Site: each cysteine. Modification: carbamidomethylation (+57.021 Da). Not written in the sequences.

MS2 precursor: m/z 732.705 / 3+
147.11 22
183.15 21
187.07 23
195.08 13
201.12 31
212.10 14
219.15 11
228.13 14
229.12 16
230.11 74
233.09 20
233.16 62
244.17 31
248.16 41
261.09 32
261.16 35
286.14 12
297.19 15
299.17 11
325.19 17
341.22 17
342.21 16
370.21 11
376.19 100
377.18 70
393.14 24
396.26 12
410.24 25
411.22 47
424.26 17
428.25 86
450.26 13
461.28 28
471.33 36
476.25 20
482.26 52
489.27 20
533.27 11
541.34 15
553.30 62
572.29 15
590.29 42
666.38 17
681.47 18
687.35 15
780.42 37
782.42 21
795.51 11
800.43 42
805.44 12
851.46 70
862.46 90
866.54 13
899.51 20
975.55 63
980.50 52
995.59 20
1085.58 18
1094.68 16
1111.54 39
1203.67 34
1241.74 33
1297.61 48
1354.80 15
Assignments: 147.11 (y1), 187.07 (int. GE), 212.10 (b2-H2O), 228.13 (int. NL), 230.11 (b2), 233.09 (int. EM-CO), 248.16 (y2), 261.09 (int. EM), 286.14 (int. VGE), 299.17 (int. ANL), 325.19 (int. GGPI), 370.21 (int. ANLA), 377.18 (b3), 411.22 (y3), 476.25 (b4), 482.26 (y4), 533.27 (b5), 553.30 (y5), 572.29 (b6-H2O), 590.29 (b6), 666.38 (y6), 687.35 (b7), 780.42 (y7), 782.42 (b8-H2O), 800.43 (b8), 851.46 (y8), 899.51 (b9), 980.50 (y9), 1111.54 (y10), 1297.61 (y12)
Possible peptides:
* TQFVGGPIVGEMEANLAAYTK (99%)
Mods: none | Theoretical neutral mass: 2195.0933 Da | Intensity explained: 49% | Bond coverage: 18 of 20 | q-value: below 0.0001 | Protein's organism: Bdellovibrio bacteriovorus | Residues whose order the peaks leave open: T1-Q2, G10-E11

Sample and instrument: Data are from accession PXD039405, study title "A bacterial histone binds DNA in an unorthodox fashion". Sample conditions: organism: Bdellovibrio bacteriovorus; material: cells; extract: whole cell extract; method: Q Exactive, HCD, 120 min gradient. The proteins had been digested by trypsin. Fragmentation = HCD.